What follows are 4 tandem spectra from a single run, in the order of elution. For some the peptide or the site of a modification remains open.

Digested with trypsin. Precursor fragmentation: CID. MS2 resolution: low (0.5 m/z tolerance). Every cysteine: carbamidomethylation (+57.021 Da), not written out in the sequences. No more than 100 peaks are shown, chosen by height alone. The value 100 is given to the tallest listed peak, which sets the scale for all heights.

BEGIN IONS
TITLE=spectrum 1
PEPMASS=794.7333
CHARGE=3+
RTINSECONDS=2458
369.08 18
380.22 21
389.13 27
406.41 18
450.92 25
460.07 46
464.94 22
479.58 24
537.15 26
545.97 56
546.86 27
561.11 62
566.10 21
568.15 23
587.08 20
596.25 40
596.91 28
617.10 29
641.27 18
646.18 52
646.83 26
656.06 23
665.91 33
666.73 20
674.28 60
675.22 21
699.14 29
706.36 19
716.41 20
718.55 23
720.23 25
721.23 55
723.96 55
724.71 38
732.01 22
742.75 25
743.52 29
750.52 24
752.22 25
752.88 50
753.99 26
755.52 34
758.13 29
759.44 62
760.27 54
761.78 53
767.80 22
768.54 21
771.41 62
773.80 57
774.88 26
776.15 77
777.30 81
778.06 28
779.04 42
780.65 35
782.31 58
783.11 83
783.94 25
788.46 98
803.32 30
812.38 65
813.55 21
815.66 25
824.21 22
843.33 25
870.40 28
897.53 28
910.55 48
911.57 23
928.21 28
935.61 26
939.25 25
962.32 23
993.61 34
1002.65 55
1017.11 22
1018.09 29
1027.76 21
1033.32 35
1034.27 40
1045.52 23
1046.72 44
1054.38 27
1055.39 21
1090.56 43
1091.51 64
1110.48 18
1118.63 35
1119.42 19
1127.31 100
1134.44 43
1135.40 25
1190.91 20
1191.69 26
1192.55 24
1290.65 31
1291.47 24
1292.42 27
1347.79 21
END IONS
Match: KM[+15.9949]NLESSERTVSDLTASLQEK
Estimated confidence: 0.90
Formula: C97H168N28O39S
Monoisotopic mass: 2381.1744 Da
Observed mass: 2381.178 Da
Ion assignments: 596.25 (y11++) | 596.91 (b10++) | 646.18 (b11++ or y12++) | 724.71 (y13++) | 752.22 (y20+++) | 776.15 (y7) | 1054.38 (y19++ or b19++) | 1091.51 (y10 or b9) | 1118.63 (b20++)

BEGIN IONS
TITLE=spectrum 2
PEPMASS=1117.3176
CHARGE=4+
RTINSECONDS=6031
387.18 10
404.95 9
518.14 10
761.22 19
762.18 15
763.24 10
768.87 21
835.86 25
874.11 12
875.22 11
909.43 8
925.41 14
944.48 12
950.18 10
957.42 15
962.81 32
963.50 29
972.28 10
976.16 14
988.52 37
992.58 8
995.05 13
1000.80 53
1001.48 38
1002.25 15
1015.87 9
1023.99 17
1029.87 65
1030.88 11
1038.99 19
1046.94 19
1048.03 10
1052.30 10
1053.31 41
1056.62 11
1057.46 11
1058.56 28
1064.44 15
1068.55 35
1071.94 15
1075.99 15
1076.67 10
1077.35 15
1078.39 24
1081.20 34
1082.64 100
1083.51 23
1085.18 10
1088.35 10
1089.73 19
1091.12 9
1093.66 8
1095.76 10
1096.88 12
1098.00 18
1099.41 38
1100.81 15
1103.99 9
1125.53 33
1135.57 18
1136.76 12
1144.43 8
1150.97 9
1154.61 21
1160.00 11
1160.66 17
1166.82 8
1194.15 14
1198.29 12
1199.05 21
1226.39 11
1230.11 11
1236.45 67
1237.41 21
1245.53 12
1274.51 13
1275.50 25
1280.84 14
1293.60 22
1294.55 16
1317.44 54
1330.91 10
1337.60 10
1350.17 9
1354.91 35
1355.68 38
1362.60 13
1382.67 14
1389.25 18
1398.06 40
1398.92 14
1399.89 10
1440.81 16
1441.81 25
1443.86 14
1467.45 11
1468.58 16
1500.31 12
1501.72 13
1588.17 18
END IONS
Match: HQLLEAEMLAREDPLKDLNDLAQELISSGTFNIDQIEEK
Estimated confidence: 0.99
Formula: C193H313N51O68S
Monoisotopic mass: 4465.2323 Da
Observed mass: 4465.241 Da
Ion assignments: 387.18 (y3-H2O) | 518.14 (y4) | 761.22 (y6) | 768.87 (b13++) | 874.11 (b15++) | 962.81 (b25+++) | 976.16 (y17++) | 988.52 (y8) | 1000.80 (b26+++) | 1029.87 (b27+++) | 1052.30 (b18++) | 1125.53 (y20++) | 1135.57 (y9) | 1136.76 (y9 M+1) | 1166.82 (b20++) | 1236.45 (y10) | 1237.41 (y10 M+1) | 1293.60 (y11) | 1294.55 (y11 M+1) | 1317.44 (b35+++) | 1354.91 (b36+++) | 1362.60 (y12-H2O) | 1398.06 (b37+++) | 1443.86 (b25++ or y38+++) | 1500.31 (b26++)

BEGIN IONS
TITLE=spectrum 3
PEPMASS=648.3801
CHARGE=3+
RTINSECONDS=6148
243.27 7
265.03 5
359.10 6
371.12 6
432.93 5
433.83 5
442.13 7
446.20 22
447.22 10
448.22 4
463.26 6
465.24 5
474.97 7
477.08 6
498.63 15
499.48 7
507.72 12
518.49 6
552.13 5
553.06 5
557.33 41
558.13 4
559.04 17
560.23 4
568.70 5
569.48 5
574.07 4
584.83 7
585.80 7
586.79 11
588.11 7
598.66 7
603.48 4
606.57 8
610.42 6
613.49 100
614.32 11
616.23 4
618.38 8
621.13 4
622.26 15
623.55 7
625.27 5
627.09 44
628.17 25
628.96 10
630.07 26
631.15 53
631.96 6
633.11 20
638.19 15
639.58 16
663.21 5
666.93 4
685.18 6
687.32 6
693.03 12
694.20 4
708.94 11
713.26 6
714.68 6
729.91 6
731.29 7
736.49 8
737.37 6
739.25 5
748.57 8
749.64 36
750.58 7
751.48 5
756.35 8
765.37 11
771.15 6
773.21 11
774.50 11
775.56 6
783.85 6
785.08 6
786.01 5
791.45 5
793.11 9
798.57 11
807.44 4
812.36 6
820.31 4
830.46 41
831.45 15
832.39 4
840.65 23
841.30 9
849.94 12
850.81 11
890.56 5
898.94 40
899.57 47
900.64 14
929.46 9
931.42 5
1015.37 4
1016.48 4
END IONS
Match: IMGIATAGVSLVGDVISLVK
Estimated confidence: 0.90
Formula: C87H155N21O26S
Monoisotopic mass: 1942.1173 Da
Observed mass: 1942.118 Da
Ion assignments: 359.10 (y3) | 446.20 (y4) | 498.63 (b11-H2O++) | 507.72 (b11++) | 557.33 (b12++) | 693.03 (b15++) | 749.64 (b16++) | 765.37 (y16++) | 773.21 (y7) | 793.11 (b17++) | 830.46 (y8) | 831.45 (y8 M+1) | 849.94 (y18++ or b18++) | 898.94 (b19++) | 929.46 (y9)

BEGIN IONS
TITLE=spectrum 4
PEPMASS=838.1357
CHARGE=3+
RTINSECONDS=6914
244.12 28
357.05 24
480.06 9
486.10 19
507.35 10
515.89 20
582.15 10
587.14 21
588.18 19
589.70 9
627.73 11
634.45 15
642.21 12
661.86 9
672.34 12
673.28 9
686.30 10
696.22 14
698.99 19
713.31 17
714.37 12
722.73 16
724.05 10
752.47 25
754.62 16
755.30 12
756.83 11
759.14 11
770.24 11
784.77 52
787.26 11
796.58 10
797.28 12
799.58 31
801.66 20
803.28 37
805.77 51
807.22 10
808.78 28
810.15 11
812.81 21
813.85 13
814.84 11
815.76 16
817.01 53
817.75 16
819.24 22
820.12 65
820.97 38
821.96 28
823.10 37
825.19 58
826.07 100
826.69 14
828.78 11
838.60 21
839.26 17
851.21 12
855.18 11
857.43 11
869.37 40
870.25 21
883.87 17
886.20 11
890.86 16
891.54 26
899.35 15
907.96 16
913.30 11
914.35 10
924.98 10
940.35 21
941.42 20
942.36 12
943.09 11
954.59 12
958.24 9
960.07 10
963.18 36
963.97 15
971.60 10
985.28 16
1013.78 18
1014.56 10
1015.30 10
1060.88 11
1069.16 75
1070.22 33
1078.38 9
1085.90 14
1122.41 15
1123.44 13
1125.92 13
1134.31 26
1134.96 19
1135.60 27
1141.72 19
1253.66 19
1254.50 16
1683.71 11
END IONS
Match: SLRETVAQSGLVMQPTKQAQIVK
Estimated confidence: 0.45
Lower-ranked matches: TWRILSLSLETQVLSLWPWAL - 0.05
The fragments do not clearly separate these candidates.
Observed mass: 2511.385 Da
Ion assignments (top candidate): 244.12 (y4++ or b4++) | 357.05 (b3) | 587.14 (b5) | 686.30 (b6 or y6) | 796.58 (y7-H2O) | 799.58 (b15++) | 954.59 (b9-H2O or y18-H2O++) | 1013.78 (b19++) | 1134.31 (b21++)